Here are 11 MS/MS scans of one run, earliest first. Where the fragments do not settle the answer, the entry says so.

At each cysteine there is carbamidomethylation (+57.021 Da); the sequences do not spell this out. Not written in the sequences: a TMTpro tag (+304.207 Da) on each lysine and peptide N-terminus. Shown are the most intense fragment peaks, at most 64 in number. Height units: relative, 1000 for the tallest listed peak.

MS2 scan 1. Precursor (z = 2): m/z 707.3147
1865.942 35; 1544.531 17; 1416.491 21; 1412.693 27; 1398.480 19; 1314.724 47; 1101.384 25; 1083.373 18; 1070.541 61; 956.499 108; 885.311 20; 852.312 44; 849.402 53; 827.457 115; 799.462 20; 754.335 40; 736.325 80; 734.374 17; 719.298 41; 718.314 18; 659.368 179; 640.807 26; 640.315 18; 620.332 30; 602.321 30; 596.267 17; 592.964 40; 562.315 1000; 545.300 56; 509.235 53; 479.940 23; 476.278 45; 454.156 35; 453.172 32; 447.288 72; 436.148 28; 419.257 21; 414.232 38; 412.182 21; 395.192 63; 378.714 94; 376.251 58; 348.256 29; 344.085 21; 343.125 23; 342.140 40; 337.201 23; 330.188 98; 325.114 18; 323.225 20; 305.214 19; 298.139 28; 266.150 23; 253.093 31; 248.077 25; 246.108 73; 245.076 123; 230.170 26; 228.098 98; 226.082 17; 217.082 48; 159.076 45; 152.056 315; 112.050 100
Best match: AADPPAENSS[Phospho]A
How sure: 65%
Other candidates: AADPPAENS[Phospho]SA, 35%
Same sequence; the site is what is uncertain.
From protein: Y-box-binding protein 1 (Ybx1, P62960)
Explained peaks under the best match: {"y2-H3PO4": 159.076, "y3-H3PO4": 246.108, "internal PPA": 266.150, "internal PAE": 298.139, "intact tag": 305.214, "y3": 344.085, "a1": 348.256, "b1": 376.251, "internal PPAE": 395.192, "internal PAEN": 412.182, "b2": 447.288, "internal PPAEN": 509.235, "b3": 562.315, "internal PPAENS": 596.267, "b4": 659.368, "y8-H3PO4": 754.335, "a6": 799.462, "b6": 827.457, "y8": 852.312, "b7": 956.499, "b8": 1070.541}

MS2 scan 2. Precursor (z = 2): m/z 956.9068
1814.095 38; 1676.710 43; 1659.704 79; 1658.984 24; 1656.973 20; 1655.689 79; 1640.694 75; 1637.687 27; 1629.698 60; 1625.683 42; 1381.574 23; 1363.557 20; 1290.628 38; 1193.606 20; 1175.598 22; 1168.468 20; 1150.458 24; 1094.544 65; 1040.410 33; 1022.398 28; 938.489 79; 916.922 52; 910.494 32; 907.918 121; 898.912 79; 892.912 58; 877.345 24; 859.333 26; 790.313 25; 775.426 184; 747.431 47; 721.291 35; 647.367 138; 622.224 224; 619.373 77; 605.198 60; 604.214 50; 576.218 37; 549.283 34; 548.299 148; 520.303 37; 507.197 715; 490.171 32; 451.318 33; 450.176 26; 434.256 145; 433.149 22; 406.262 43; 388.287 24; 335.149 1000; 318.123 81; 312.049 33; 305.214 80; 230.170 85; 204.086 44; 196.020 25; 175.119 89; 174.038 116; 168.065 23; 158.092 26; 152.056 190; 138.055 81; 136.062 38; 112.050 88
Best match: ENVQYS[Phospho]SVN[Deamidated]GDCR
How sure: 90%
Theoretical neutral mass: 1911.7995 Da | From protein: Tumor-associated glycoprotein E4 (Pvr, Q60977)
Explained peaks: {"y1-NH3": 158.092, "y1": 175.119, "intact tag": 305.214, "y2-NH3": 318.123, "y2": 335.149, "a1": 406.262, "y3-NH3": 433.149, "b1": 434.256, "y3": 450.176, "y4-NH3": 490.171, "y4": 507.197, "a2": 520.303, "b2": 548.299, "y5-H2O": 604.214, "y5-NH3": 605.198, "a3": 619.373, "y5": 622.224, "b3": 647.367, "y6": 721.291, "a4": 747.431, "b4": 775.426, "y7-H2O": 790.313, "y8-H3PO4": 877.345, "precursor-H3PO4++": 907.918, "a5": 910.494, "b5": 938.489, "y9-H3PO4": 1040.410, "b7-H3PO4": 1094.544, "y10-H3PO4": 1168.468, "b8-H3PO4": 1193.606, "y12-H3PO4": 1381.574}

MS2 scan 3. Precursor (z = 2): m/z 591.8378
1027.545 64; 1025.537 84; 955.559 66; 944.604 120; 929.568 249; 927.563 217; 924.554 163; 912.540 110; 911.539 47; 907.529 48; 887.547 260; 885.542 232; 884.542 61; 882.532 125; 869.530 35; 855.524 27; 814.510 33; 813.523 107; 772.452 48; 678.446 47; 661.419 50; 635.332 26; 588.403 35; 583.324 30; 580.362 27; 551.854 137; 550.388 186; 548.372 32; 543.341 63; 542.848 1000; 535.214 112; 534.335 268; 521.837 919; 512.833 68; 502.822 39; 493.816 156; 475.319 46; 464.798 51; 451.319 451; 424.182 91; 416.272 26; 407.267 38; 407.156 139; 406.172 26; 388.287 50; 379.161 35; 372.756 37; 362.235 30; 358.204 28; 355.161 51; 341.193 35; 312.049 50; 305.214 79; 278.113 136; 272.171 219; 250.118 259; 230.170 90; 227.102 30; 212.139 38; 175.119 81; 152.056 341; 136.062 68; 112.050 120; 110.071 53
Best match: GLIRS[Phospho]PR
How sure: 85%
Other candidates: other, 15%
Theoretical neutral mass: 1181.6606 Da | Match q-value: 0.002 | From protein: Splicing factor U2AF 65 kDa subunit (U2af2, P26369) | Termini: one end was not made by the enzyme
Explained peaks: {"y1": 175.119, "y2": 272.171, "intact tag": 305.214, "y3-H3PO4": 341.193, "b1": 362.235, "b4++": 372.756, "b5-H3PO4++": 407.267, "b2": 475.319, "precursor-H3PO4++": 542.848, "precursor-NH3++": 583.324, "b3": 588.403, "b5-H3PO4": 813.523}

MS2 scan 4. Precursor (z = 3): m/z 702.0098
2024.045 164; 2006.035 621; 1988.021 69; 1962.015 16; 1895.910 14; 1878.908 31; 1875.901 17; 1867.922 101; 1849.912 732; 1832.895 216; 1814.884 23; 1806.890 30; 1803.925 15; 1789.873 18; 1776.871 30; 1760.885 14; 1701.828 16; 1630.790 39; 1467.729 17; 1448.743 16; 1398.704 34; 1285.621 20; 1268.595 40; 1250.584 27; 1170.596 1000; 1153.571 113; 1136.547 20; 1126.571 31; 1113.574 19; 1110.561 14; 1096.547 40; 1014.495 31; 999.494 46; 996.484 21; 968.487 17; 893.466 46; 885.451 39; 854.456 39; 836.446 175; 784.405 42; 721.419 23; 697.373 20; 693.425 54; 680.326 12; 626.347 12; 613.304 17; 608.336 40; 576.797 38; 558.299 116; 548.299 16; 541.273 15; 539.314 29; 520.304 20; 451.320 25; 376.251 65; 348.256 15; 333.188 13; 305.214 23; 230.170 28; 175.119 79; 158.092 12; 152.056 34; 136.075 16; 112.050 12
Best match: AYS[Phospho]IDGPNTSRPQSAR
How sure: 99%
Theoretical neutral mass: 2103.0071 Da | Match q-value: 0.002 | From protein: Erbin (Erbin, Q80TH2)
Explained peaks: {"Y immonium": 136.075, "y1-NH3": 158.092, "y1": 175.119, "intact tag": 305.214, "y3": 333.188, "a1": 348.256, "b1": 376.251, "b2": 539.314, "y5-NH3": 541.273, "y5": 558.299, "y11-H2O++": 576.797, "b3-H3PO4": 608.336, "y6-NH3": 697.373, "b4-H3PO4": 721.419, "y7-NH3": 784.405, "b5-H3PO4": 836.446, "y8-NH3": 885.451, "b6-H3PO4": 893.466, "y9-NH3": 999.494, "y10-NH3": 1096.547, "y10": 1113.574, "y11-NH3": 1153.571, "y11": 1170.596, "y12-NH3": 1268.595, "y12": 1285.621, "y13": 1398.704, "b11-H3PO4": 1448.743, "y14-H3PO4": 1467.729, "y15-H3PO4": 1630.790, "b14-H3PO4": 1760.885}

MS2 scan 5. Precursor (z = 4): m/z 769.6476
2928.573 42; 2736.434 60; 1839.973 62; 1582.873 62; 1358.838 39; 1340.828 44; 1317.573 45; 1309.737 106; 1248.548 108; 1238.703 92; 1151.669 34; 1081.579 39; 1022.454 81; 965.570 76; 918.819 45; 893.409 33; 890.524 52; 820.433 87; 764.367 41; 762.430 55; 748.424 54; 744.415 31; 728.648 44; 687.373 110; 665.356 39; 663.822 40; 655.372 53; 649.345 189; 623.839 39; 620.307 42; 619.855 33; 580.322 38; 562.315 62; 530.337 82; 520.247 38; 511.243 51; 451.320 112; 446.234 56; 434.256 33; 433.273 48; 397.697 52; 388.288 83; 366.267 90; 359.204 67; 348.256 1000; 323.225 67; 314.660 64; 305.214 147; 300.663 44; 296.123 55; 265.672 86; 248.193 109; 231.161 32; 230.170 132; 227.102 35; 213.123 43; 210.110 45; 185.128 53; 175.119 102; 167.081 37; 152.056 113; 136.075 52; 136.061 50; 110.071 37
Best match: RS[Phospho]PSASSLSSM[Oxidation]SSVASSVSSKPSR as its M+2 isotope
How sure: 95%
Theoretical neutral mass: 3072.5408 Da | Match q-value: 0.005 | From protein: CAP-Gly domain-containing linker protein 1 (Clip1, Q922J3)
Explained peaks: {"y1": 175.119, "b1++": 231.161, "b2-H3PO4++": 265.672, "intact tag": 305.214, "b2++": 314.660, "y3": 359.204, "b4-H2O++": 397.697, "b7-H2O++": 520.247, "b2-H3PO4": 530.337, "b9-H3PO4++": 580.322, "y9++": 619.855, "b9-H2O++": 620.307, "b10-H3PO4++": 623.839, "y10++": 655.372, "b10-H2O++": 663.822, "y12++": 748.424, "y6": 965.570, "y8": 1151.669, "y9": 1238.703, "y10": 1309.737, "y13": 1582.873, "y16-CH4SO": 1839.973}

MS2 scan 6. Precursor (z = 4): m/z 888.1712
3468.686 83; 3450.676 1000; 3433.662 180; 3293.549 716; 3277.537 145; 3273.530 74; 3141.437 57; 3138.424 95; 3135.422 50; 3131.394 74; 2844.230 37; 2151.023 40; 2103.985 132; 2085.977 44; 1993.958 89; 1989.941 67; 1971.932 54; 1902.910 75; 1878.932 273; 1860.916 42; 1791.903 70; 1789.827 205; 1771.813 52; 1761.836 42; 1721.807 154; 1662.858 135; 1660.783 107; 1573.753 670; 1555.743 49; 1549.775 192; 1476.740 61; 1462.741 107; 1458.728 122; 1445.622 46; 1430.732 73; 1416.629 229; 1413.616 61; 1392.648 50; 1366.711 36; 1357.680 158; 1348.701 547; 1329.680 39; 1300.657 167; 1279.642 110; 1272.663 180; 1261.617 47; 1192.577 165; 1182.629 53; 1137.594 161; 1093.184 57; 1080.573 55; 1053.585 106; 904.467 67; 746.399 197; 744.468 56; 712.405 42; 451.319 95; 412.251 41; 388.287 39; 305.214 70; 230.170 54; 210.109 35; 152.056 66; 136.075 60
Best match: RGPNYTSGYGTN[Deamidated]S[Phospho]ELSNPSETESERK
How sure: 90%
Theoretical neutral mass: 3548.6554 Da | From protein: RNA-binding protein FXR1 (Fxr1, Q61584)
Explained peaks: {"Y immonium": 136.075, "intact tag": 305.214, "y4++": 412.251, "y1": 451.319, "b4-NH3": 712.405, "y6": 1053.585, "b7": 1080.573, "b8": 1137.594, "y7": 1182.629, "a9": 1272.663, "b9": 1300.657, "a10": 1329.680, "y9-H2O": 1348.701, "b10": 1357.680, "y9": 1366.711, "a11": 1430.732, "b11": 1458.728, "y10-H2O": 1462.741, "y11-H2O": 1549.775, "b12-H2O": 1555.743, "b12": 1573.753, "y12-H2O": 1662.858, "b14-H3PO4": 1771.813, "y13-H2O": 1791.903, "y14-H3PO4": 1878.932, "b16-H3PO4": 1971.932, "y15-H3PO4": 1993.958, "b17-H3PO4": 2085.977}

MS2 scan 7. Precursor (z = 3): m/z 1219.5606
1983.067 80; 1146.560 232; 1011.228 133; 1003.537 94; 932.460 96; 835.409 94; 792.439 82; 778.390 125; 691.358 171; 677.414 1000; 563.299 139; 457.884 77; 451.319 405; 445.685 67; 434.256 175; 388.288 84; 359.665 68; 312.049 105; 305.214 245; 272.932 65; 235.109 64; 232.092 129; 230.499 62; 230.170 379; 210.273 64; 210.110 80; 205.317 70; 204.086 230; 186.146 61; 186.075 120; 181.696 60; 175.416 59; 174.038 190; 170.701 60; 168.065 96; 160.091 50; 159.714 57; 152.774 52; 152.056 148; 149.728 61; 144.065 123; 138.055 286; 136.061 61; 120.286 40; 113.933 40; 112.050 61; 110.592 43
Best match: EEQSGPVDEKGNDSDGEAES[Phospho]DDPEK as its M+1 isotope
How sure: 60%
Other candidates: EEQSGPVDEKGNDS[Phospho]DGEAESDDPEK as its M+1 isotope, 30%
Same sequence; the site is what is uncertain.
From protein: Vacuolar protein sorting-associated protein 4B (Vps4b, P46467)
Explained peaks under the best match: {"intact tag": 305.214, "b1": 434.256, "y1": 451.319, "b2": 563.299, "y3": 677.414, "b3": 691.358, "b4": 778.390, "y4": 792.439, "b5": 835.409, "b6": 932.460, "b8": 1146.560}

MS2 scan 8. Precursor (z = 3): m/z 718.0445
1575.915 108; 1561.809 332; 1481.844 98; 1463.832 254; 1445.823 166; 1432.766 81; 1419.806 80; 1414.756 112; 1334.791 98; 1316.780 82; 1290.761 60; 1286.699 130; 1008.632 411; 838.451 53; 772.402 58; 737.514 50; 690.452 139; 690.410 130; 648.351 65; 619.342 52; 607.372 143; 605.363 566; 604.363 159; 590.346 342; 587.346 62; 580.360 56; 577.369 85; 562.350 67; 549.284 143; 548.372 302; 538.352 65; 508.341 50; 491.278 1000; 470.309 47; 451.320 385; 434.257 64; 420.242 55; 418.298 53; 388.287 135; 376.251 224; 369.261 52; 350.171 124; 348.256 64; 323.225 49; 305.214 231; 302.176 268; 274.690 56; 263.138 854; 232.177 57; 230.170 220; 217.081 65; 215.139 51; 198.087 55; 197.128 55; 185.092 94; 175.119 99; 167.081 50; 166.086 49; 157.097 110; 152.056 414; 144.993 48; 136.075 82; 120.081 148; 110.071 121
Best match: KTTS[Phospho]PTQELQSPF
How sure: 85%
Other candidates: KTTSPT[Phospho]QELQSPF, 10%
Same sequence; the site is what is uncertain.
Theoretical neutral mass: 2151.1110 Da | From protein: Zinc finger protein 185 (Zfp185, A2BI37) | Termini: one end was not made by the enzyme
Explained peaks under the best match: {"F immonium": 120.081, "y1": 166.086, "y2": 263.138, "intact tag": 305.214, "y3": 350.171, "b1++": 369.261, "b3++": 470.309, "b1": 737.514, "b8-H2O++": 772.402, "b4-H3PO4": 1008.632, "b6-H2O": 1286.699, "b7-H3PO4": 1334.791, "b7-H2O": 1414.756, "b7": 1432.766, "b8-H3PO4": 1463.832, "b8": 1561.809}

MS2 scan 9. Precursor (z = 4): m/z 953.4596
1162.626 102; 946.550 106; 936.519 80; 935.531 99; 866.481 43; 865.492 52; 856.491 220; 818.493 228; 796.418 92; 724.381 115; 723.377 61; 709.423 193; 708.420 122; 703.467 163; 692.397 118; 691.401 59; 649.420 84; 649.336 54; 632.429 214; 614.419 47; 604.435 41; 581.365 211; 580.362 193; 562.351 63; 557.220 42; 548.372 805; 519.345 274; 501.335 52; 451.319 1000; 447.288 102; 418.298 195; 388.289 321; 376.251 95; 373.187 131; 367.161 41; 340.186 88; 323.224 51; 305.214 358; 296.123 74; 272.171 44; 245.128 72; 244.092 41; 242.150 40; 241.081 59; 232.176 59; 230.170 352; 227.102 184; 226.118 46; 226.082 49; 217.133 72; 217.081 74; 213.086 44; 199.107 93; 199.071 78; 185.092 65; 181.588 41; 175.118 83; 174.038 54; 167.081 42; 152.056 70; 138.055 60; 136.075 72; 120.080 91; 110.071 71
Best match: ITIADQSEPS[Phospho]EENTSTENFPELQSETPK as its M+1 isotope
How sure: 30%
Other candidates: ITIADQSEPSEENTS[Phospho]TENFPELQSETPK as its M+1 isotope, 20%; ITIADQSEPSEENT[Phospho]STENFPELQSETPK as its M+1 isotope, 10%; ITIADQSEPSEENTST[Phospho]ENFPELQSETPK as its M+1 isotope, 10%; other, 30%
Same sequence; the site is what is uncertain.
Explained peaks under the best match: {"F immonium": 120.080, "internal SE-H2O": 199.071, "internal TP": 199.107, "internal SE": 217.081, "internal FP-CO": 217.133, "internal EP": 227.102, "internal LQ": 242.150, "internal DQ": 244.092, "internal FP": 245.128, "intact tag": 305.214, "internal PEL": 340.186, "b1": 418.298, "y1": 451.319, "b2-H2O": 501.335, "b2": 519.345, "y2": 548.372, "a3": 604.435, "b3-H2O": 614.419, "b3": 632.429, "y3": 649.420, "b4": 703.467, "b5": 818.493, "y5": 865.492, "b6": 946.550, "b8": 1162.626}

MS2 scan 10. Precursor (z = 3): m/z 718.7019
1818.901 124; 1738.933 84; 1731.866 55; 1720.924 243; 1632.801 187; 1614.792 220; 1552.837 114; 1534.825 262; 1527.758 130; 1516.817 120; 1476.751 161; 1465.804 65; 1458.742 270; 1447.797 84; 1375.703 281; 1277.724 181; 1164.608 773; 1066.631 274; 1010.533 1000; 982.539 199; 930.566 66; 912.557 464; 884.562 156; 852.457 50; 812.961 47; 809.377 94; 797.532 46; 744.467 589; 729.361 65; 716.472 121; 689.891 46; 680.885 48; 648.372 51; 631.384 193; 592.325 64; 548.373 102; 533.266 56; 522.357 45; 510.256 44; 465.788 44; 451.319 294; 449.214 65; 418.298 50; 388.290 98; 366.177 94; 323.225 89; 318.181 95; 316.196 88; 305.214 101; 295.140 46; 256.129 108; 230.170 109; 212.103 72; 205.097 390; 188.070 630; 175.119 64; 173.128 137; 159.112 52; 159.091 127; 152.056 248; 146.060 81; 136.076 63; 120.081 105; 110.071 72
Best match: RTS[Phospho]LPAPGPNTSSVSLW
How sure: 75%
Other candidates: RT[Phospho]SLPAPGPNTSSVSLW, 25%
Same sequence; the site is what is uncertain.
Explained peaks under the best match: {"W immonium": 159.091, "y1": 205.097, "internal PN": 212.103, "intact tag": 305.214, "b3-H3PO4++": 316.196, "y2": 318.181, "internal PGPN": 366.177, "b3-H3PO4": 631.384, "b11-H3PO4++": 689.891, "b3": 729.361, "b4-H3PO4": 744.467, "b6-H3PO4": 912.557, "a6": 982.539, "b6": 1010.533, "b8-H3PO4": 1066.631, "b8": 1164.608, "b10-H3PO4": 1277.724, "b10": 1375.703, "b11-H2O": 1458.742, "b12-H3PO4": 1465.804, "b11": 1476.751, "b13-H3PO4": 1552.837, "b13-H2O": 1632.801, "b14-H2O": 1731.866, "b15-H3PO4": 1738.933, "b15-H2O": 1818.901}

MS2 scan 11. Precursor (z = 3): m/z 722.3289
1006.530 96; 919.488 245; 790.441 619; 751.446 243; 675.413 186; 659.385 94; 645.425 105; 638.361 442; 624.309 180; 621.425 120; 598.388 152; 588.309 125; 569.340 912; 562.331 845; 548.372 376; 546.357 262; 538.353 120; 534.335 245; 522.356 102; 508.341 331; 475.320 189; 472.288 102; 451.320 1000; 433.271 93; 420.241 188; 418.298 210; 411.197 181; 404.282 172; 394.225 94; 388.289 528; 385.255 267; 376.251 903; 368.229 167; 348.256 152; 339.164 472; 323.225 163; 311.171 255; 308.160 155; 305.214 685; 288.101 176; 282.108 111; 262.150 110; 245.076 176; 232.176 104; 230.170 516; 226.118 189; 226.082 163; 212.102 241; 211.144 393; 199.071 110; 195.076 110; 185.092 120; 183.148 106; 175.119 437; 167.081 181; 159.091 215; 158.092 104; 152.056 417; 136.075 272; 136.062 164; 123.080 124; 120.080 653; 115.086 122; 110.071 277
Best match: AWLDEDS[Phospho]NLS[Phospho]PSPLR as its M+1 isotope
How sure: 99%
Theoretical neutral mass: 2162.9611 Da | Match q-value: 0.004 | From protein: INO80 complex subunit B (Ino80b, Q99PT3)
Explained peaks: {"y1-NH3": 158.092, "W immonium": 159.091, "y1": 175.119, "intact tag": 305.214, "a1": 348.256, "y3-NH3": 368.229, "b1": 376.251, "y3": 385.255, "y4": 472.288, "a2": 534.335, "b2": 562.331, "y5": 569.340, "y6-H3PO4": 638.361, "b3": 675.413, "y7-H3PO4": 751.446, "b4": 790.441, "b5": 919.488}

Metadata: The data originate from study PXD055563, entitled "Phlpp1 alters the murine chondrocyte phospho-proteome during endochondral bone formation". Origin (species): Mus musculus. Experimental condition: material: chondrocytes; extract: phosphopeptide enriched (Fe-NTA); fraction: 02. Cleaved with trypsin. The mass spectrometer was Orbitrap Fusion Lumos.